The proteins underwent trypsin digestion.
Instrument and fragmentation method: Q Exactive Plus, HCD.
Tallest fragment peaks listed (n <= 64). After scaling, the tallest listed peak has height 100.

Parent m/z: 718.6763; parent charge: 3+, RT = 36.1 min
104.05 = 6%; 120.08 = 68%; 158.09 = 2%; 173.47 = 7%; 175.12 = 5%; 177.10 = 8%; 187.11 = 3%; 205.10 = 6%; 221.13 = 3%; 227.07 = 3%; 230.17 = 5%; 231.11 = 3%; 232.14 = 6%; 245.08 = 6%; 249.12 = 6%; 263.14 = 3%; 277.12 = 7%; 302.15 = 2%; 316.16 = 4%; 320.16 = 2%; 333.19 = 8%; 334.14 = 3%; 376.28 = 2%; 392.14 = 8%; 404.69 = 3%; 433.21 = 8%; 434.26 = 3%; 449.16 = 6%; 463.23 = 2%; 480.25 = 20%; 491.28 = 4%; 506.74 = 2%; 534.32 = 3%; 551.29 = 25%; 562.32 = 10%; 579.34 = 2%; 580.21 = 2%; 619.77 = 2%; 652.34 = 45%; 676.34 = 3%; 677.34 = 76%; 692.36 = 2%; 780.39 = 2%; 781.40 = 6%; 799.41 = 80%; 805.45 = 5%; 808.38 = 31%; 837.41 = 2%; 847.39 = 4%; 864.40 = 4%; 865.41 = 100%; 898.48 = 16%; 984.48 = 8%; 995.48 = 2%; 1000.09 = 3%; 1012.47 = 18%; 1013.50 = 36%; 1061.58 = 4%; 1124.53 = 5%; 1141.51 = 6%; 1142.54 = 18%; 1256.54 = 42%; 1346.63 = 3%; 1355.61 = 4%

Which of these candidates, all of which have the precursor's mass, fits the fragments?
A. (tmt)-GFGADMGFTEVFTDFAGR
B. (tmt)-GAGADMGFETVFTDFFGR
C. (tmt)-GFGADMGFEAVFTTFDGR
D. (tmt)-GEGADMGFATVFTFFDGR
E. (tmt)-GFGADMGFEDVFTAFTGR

It is E, (tmt)-GFGADMGFEDVFTAFTGR. Tally of matched b and y ions: 11 for A, 2 for B, 13 for C, 3 for D and 21 for E.

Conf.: 99%
Peak assignments:
y1	175.12
y2	232.14
y3	333.19
y4	480.25
y5	551.29
y6	652.34
y7	799.41
y8	898.48
y9	1013.50
y10	1142.54
y12	1346.63
b2	434.26
b3	491.28
b4	562.32
b5	677.34
b6	808.38
b7	865.41
b8	1012.47
b9	1141.51
b10	1256.54
b11	1355.61
y1-NH3	158.09
y3-NH3	316.16
y4-NH3	463.23
y7-H2O	781.40
y9-H2O	995.48
y10-H2O	1124.53
b7-H2O	847.39
a4	534.32
a6	780.39
a7	837.41
a8	984.48
FG-CO internal	177.10
FG internal	205.10
FT-CO internal	221.13
ED-H2O internal	227.07
FT-H2O internal	231.11
ED internal	245.08
FT internal	249.12
FE internal	277.12
FTA-H2O internal	302.15
FTA internal	320.16
GFE internal	334.14
FED internal	392.14
GFED internal	449.16
imm(M)	104.05
imm(F)	120.08
cleaved tag	230.17